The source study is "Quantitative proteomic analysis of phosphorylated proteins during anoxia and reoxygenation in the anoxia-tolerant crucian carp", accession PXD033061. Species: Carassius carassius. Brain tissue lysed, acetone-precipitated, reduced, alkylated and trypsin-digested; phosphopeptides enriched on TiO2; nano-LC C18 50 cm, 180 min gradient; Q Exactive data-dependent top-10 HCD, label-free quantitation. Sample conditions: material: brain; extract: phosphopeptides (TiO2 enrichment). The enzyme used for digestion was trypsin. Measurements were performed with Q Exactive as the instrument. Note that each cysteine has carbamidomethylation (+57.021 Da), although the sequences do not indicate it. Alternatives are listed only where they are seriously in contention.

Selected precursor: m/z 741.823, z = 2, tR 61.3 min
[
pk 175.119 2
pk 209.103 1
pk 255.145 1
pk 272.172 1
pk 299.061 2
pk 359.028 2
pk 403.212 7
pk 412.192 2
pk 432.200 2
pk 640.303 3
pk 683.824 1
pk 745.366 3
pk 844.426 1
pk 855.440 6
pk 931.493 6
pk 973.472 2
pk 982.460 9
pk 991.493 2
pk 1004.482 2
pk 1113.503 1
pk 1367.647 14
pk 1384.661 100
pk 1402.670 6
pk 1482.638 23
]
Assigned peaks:
175.119: y1 +R
272.172: y2 +P
403.212: y3 +M
745.366: y6 +NLD
973.472: y8 +LD
255.145: y2-NH3
412.192: b4-H3PO4
640.303: b6-H3PO4
982.460: b9-H3PO4
1113.503: b10-H3PO4
1482.638: precursor
Rank 1: RGES[Phospho]LDNLDMPR, 0.90
Calculated monoisotopic mass: 1481.6334 Da
From protein: LIM domain only protein 7-like isoform X1 (LOC113053374, A0A6P6KSE6)
Location: 1472-1483
Order taken from the database: R1-S4, L5-D6, N7-D9